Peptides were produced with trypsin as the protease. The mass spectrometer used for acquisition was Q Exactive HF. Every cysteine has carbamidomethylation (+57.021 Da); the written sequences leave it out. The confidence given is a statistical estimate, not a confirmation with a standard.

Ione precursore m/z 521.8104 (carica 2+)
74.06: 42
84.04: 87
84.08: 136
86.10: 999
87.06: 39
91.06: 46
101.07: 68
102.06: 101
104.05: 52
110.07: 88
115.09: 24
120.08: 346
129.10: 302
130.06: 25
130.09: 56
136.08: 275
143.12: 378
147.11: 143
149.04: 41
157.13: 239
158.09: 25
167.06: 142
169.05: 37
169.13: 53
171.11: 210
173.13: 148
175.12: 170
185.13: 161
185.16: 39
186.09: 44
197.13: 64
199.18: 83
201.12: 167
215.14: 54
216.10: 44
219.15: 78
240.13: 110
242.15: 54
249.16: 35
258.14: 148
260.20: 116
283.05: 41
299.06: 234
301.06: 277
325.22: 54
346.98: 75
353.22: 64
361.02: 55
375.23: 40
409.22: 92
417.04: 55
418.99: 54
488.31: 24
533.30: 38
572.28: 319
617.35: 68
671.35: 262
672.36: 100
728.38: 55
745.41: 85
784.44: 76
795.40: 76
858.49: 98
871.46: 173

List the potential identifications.
ALIQEIDIK
Certainty: 0.99

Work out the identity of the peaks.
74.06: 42 unassigned
84.04: 87 immonium E-H2O
84.08: 136 immonium K-NH3
86.10: 999 immonium L/I
87.06: 39 unassigned
91.06: 46 unassigned
101.07: 68 immonium Q
102.06: 101 immonium E
104.05: 52 unassigned
110.07: 88 unassigned
115.09: 24 unassigned
120.08: 346 unassigned
129.10: 302 y1-H2O
130.06: 25 unassigned
130.09: 56 y1-NH3
136.08: 275 unassigned
143.12: 378 unassigned
147.11: 143 y1
149.04: 41 unassigned
157.13: 239 a2
158.09: 25 unassigned
167.06: 142 unassigned
169.05: 37 unassigned
169.13: 53 unassigned
171.11: 210 unassigned
173.13: 148 unassigned
175.12: 170 unassigned
185.13: 161 b2
185.16: 39 unassigned
186.09: 44 unassigned
197.13: 64 unassigned
199.18: 83 unassigned
201.12: 167 unassigned
215.14: 54 unassigned
216.10: 44 unassigned
219.15: 78 unassigned
240.13: 110 unassigned
242.15: 54 unassigned
249.16: 35 unassigned
258.14: 148 unassigned
260.20: 116 y2
283.05: 41 unassigned
299.06: 234 unassigned
301.06: 277 unassigned
325.22: 54 unassigned
346.98: 75 unassigned
353.22: 64 unassigned
361.02: 55 unassigned
375.23: 40 y3
409.22: 92 unassigned
417.04: 55 unassigned
418.99: 54 unassigned
488.31: 24 y4
533.30: 38 unassigned
572.28: 319 unassigned
617.35: 68 y5
671.35: 262 unassigned
672.36: 100 unassigned
728.38: 55 y6-NH3
745.41: 85 y6
784.44: 76 unassigned
795.40: 76 unassigned
858.49: 98 y7
871.46: 173 unassigned
Probable co-eluting peptide: GLSLVYAYR (2+, m/z 521.29): b2 171.11, y1 175.12, b3 258.14, y3 409.22, y4 572.28, y5 671.35, y6 784.44, y7 871.46